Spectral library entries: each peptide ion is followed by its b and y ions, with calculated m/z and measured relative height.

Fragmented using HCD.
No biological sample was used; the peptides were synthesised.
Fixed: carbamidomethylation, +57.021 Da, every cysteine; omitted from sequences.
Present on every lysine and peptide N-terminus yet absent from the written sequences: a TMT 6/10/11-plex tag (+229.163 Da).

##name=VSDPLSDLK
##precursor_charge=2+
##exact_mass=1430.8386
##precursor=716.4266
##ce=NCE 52
peak_mz,I(rel),assignment
329.239,740,b1
376.276,510,y1
416.271,390,b2
489.360,390,y2
531.298,1000,b3
604.387,50,y3
628.350,60,b4
691.419,70,y4
741.434,30,b5
804.503,20,y5
901.556,40,y6
943.493,30,b7

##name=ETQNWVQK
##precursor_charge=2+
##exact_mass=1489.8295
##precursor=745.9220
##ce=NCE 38
peak_mz,I(rel),assignment
359.213,660,b1
376.276,1000,y1
460.260,420,b2
504.334,740,y2
588.319,350,b3
603.403,620,y3
702.362,680,b4
789.482,240,y4
888.441,520,b5
903.525,180,y5
987.510,180,b6
1115.568,180,b7
1132.631,150,y7

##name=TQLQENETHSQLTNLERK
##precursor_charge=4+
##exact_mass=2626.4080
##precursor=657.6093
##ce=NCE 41
peak_mz,I(rel),assignment
266.692,80,y2^2
331.218,160,b1
376.276,190,y1
387.755,20,y4^2
444.777,30,y5^2
459.276,800,b2
485.614,110,y10^3
495.301,80,y6^2
519.297,30,y11^3
532.377,60,y2
551.843,160,y7^2
572.361,570,b3
615.872,270,y8^2
659.388,1000,y9^2
661.419,30,y3
700.419,360,b4
727.917,330,y10^2
763.376,30,b11^2
778.441,150,y11^2
829.462,240,b5
842.963,50,y12^2
888.546,20,y5
899.984,50,y13^2
943.505,120,b6
964.505,20,y14^2
989.594,60,y6
1028.535,30,y15^2
1072.547,90,b7
1102.678,30,y7
1173.595,50,b8
1230.737,30,y8
1317.769,50,y9

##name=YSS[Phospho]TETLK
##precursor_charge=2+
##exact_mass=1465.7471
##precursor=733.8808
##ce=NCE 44
peak_mz,I(rel),assignment
376.276,1000,y1
393.234,640,b1
480.266,210,b2
489.360,310,y2
590.407,250,y3
719.450,90,y4
820.498,50,y5

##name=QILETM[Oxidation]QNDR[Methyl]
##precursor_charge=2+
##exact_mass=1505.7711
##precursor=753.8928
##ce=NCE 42
peak_mz,I(rel),assignment
189.135,810,y1
304.162,60,y2
358.229,1000,b1
418.204,40,y3
471.313,550,b2
546.263,80,y4
584.397,410,b3
713.440,260,b4
814.487,140,b5

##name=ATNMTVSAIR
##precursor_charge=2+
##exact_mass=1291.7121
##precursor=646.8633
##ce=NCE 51
peak_mz,I(rel),assignment
175.119,880,y1
288.203,70,y2
301.207,380,b1
359.240,50,y3
402.255,260,b2
446.272,60,y4
516.298,1000,b3
545.341,50,y5
647.338,400,b4
748.386,230,b5
777.429,20,y7
847.455,20,b6
934.487,20,b7

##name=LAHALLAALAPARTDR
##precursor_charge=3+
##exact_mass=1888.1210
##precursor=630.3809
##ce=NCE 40
peak_mz,I(rel),assignment
175.119,550,y1
276.179,870,b3^2
290.146,20,y2
311.697,1000,b4^2
343.254,270,b1
358.196,70,y6^2
368.239,720,b5^2
391.194,40,y3
393.714,30,y7^2
414.291,310,b2
424.781,400,b6^2
450.257,40,y8^2
460.300,240,b7^2
485.775,20,y9^2
495.819,90,b8^2
521.294,50,y10^2
551.350,240,b3
552.361,60,b9^2
577.836,40,y11^2
622.387,240,b4
634.378,50,y12^2
669.896,40,y13^2
715.385,60,y6
735.471,120,b5
738.426,70,y14^2
773.944,60,y15^2
786.422,40,y7
848.556,50,b6
858.012,110,b15^2
899.506,30,y8
919.593,50,b7
970.543,30,y9
1041.580,40,y10
1154.664,30,y11

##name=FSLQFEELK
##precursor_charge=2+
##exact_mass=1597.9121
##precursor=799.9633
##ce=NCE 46
peak_mz,I(rel),assignment
376.276,440,y1
377.239,710,b1
464.271,1000,b2
489.360,250,y2
577.355,410,b3
618.402,120,y3
705.413,500,b4
747.445,80,y4
852.482,120,b5
894.513,70,y5
981.524,130,b6
1022.572,20,y6
1110.567,50,b7

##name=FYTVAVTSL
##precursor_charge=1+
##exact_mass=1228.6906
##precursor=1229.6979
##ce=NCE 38
peak_mz,I(rel),assignment
219.134,20,y2
377.239,810,b1
540.302,640,b2
641.350,1000,b3
740.418,550,b4
811.455,530,b5
910.524,80,b6
1011.571,20,b7

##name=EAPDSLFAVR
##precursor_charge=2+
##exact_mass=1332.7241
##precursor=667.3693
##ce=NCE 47
peak_mz,I(rel),assignment
175.119,1000,y1
274.187,100,y2
345.224,110,y3
359.213,920,b1
430.250,590,b2
492.293,110,y4
527.303,20,b3
605.377,60,y5
642.330,620,b4
692.409,580,y6
729.362,610,b5
807.436,50,y7
842.446,260,b6
904.489,80,y8
975.526,100,y9
989.514,60,b7
1060.551,20,b8

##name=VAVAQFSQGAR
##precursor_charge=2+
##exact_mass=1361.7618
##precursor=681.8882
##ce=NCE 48
peak_mz,I(rel),assignment
175.119,810,y1
246.156,130,y2
303.178,160,y3
329.239,940,b1
400.276,1000,b2
431.236,80,y4
499.344,630,b3
518.268,90,y5
570.381,430,b4
665.337,50,y6
698.440,240,b5
793.395,30,y7
845.508,30,b6
864.432,70,y8
932.540,20,b7
963.501,40,y9
1034.538,90,y10

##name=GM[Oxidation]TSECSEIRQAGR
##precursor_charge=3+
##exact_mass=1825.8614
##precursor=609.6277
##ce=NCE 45
peak_mz,I(rel),assignment
175.119,1000,y1
232.140,200,y2
287.192,240,b1
294.172,60,y5^2
303.178,310,y3
350.714,680,y6^2
415.236,110,y7^2
431.236,480,y4
434.227,90,b2
458.752,110,y8^2
535.275,90,b3
538.767,340,y9^2
587.337,40,y5
603.288,100,y10^2
622.307,70,b4
646.804,890,y11^2
697.328,210,y12^2
700.421,40,y6
751.349,60,b5
829.464,40,y7